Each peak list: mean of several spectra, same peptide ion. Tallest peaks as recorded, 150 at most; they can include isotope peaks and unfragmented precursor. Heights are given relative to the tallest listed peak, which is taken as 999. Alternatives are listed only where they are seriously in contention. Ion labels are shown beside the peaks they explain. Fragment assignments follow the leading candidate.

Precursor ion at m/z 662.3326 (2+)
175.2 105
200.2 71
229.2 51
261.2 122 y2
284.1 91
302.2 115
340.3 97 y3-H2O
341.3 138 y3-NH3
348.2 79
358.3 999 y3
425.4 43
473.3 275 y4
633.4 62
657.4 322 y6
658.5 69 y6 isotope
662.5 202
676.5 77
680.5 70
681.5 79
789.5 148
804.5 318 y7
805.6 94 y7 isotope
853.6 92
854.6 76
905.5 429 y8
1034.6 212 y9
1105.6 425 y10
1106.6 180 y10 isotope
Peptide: AFAETFLADPNK
Confidence in the match: almost certain
Modifications: none | Formula: C61H90N14O19 | Calculated monoisotopic mass: 1322.6507 Da | Intensity explained: 73% | Cleavages seen: 8 of 11 | Order not fixed by the main ion series: A1-F2, L7-A8, N11-K12

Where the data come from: The sample material stems from Zea mays. Fragmentation type: HCD. MS2 resolution: low (0.5 m/z tolerance).